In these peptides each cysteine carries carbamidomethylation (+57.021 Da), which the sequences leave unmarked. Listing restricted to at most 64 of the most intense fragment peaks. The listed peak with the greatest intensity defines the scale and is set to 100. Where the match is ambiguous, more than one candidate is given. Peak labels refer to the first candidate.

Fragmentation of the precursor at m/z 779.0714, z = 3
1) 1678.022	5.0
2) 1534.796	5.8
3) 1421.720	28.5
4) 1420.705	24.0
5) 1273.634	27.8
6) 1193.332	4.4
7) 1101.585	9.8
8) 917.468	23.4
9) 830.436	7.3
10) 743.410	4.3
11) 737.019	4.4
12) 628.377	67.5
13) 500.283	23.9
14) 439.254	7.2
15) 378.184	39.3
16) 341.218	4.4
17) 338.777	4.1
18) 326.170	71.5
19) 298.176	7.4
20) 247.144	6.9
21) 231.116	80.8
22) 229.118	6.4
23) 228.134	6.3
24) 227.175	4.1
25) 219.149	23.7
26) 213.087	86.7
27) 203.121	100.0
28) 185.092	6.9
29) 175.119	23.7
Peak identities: 175.119 y1 +R, 500.283 y4 +PID, 628.377 y5 +K, 743.410 y6 +D, 830.436 y7 +S, 917.468 y8 +S, 1101.585 y10 +AI, 1273.634 y12 +GD, 1420.705 y13 +F, 231.116 b2 +MV, 378.184 b3 +F, 203.121 a2, 185.092 internal PD-CO, 213.087 internal PD, 219.149 internal VF-CO, 227.175 internal IL, 229.118 internal DI, 247.144 internal VF, 326.170 internal PDI, 439.254 internal PDIL, 1421.720 y13 isotope
Putative peptide: MVFVPDILFGDAISSDKPIDR
Est. probability: 99%
Precursor mass error: -0.3 ppm | Matched intensity: 94% | Bonds covered: 11 of 20 | Species: Saccharomyces cerevisiae | Observed mass: 2334.192 Da | Stretches of unproven order: M1-V2, V4-L8, G10-D11, A12-I13, P18-D20

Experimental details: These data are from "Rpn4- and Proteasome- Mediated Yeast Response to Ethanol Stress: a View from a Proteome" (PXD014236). The sample was prepared from Saccharomyces cerevisiae. The sample: medium: YPD. The sample was digested using trypsin. Instrument used: Q Exactive HF.